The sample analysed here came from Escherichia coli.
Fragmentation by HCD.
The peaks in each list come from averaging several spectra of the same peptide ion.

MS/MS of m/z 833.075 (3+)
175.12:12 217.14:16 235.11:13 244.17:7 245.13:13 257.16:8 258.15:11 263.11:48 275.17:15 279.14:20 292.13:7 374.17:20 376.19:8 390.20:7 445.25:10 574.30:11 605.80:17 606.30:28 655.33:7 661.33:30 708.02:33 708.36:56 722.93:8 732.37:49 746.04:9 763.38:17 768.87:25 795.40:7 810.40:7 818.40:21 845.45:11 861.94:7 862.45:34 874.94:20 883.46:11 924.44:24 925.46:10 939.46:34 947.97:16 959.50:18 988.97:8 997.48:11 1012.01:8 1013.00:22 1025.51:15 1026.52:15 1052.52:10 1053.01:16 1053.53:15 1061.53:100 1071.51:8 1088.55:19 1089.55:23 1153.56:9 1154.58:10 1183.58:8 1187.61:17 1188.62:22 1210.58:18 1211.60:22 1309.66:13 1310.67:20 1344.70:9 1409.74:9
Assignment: FDIPFELVSHEGLSRNEHDQK 0.99
Formula: C110H165N31O36
Monoisotopic mass: 2496.2034 Da
Explained intensity: 44%
Residues whose order the peaks leave open: F1-D2, S9-E11, G12-H18, Q20-K21
Ion assignments: 275.17 (y2); 390.20 (y3); 1183.58 (y10); 768.87 (y13++); 818.40 (y14++); 874.94 (y15++); 939.46 (y16++); 1013.00 (y17++); 1061.53 (y18++); 708.02 (y18+++); 263.11 (b2); 376.19 (b3); 862.45 (b7); 257.16 (y2-H2O); 258.15 (y2-NH3); 1052.52 (y18-H2O++); 1053.01 (y18-NH3++); 235.11 (a2); 374.17 (int. PFE); 708.36 (y18+++ M+1)